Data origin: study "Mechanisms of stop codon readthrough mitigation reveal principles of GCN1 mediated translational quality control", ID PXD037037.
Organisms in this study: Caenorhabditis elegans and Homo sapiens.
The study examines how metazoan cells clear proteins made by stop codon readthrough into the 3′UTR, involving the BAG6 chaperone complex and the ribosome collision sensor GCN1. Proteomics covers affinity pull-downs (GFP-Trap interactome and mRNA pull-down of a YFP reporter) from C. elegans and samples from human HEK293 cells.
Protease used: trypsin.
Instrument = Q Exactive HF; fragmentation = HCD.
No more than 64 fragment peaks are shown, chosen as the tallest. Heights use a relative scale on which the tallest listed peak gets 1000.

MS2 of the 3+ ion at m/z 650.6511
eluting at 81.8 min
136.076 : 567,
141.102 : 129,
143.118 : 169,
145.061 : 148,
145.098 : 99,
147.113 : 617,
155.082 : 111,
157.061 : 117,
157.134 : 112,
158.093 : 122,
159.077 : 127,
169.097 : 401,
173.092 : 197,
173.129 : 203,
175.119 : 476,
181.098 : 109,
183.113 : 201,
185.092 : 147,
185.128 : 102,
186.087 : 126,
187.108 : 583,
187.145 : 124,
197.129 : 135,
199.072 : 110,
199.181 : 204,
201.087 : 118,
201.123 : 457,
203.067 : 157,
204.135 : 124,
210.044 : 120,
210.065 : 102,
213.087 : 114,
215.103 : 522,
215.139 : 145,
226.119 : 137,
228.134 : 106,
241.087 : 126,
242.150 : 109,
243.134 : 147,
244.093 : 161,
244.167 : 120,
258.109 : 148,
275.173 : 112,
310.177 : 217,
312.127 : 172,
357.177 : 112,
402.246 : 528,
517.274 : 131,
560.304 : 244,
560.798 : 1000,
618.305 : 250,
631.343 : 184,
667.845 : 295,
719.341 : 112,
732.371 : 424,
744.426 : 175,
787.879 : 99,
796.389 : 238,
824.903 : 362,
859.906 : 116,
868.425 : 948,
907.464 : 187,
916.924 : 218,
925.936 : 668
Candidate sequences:
1. VDSGQEVDGRNYIDNLR - 0.99
Modifications: none | Elemental formula: C80H128N26O31 | Mass error: +3.9 ppm | Cleavages seen: 12 of 16 | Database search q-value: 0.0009 | Protein: MICOS complex subunit MIC60-1 (immt-1, Q22505) | Location: 227-243 | Neutral mass: 1948.931 Da
Fragment assignments: 136.076: imm(Y), 145.061: internal SG, 158.093: y1-NH3, 175.119: y1, 186.087: internal GQ, 187.108: a2, 203.067: internal DS, 215.103: b2, 228.134: internal NL, 258.109: internal QE, 357.177: internal QEV, 402.246: y3, 517.274: y4, 560.798: y9++, 618.305: y10++, 667.845: y11++, 732.371: y12++, 787.879: y13-NH3++, 796.389: y13++, 824.903: y14++, 859.906: y15-NH3++, 868.425: y15++, 907.464: y7, 916.924: y16-H2O++, 925.936: y16++
Looks chimeric with: GNSALIIAPTSAGK (2+), giving 147.113: y1, 204.135: y2, 275.173: y3, 560.304: y6, 631.343: y7, 744.426: y8